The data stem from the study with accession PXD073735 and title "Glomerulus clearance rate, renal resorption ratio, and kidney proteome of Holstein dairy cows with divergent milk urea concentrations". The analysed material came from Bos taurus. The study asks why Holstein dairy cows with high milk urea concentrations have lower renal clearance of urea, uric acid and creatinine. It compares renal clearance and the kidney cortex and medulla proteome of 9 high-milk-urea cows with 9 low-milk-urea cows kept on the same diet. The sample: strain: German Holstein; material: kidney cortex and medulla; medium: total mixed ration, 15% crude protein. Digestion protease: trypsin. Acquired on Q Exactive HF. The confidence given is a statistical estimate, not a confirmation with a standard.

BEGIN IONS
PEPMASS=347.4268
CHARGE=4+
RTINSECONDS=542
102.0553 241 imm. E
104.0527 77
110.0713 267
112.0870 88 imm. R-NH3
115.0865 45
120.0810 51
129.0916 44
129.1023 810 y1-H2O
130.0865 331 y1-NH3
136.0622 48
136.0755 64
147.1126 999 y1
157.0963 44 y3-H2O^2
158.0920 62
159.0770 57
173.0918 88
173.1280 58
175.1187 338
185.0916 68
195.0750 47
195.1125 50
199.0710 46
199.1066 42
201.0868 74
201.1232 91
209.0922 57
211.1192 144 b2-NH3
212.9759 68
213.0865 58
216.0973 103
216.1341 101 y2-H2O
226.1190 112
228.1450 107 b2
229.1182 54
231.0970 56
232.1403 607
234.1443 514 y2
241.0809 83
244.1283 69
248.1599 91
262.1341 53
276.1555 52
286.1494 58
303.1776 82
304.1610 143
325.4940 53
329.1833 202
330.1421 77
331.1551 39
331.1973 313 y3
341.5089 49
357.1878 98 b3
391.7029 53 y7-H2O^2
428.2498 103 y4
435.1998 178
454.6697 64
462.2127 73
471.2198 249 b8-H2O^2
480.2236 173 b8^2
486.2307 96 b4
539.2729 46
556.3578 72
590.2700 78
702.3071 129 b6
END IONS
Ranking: {"AREETDKEPPSK": "high"}
Molecular formula: C57H95N17O23
Calculated mass: 1385.6787 Da
Precursor mass error: -0.4 ppm
Explained intensity: 52%
Cleavages seen: 8 of 11
Protein match: Lupus La protein homolog (SSB, P10881)
Protein positions: 382-393
Residues whose order the peaks leave open: A1-R2, T5-D6, K7-E8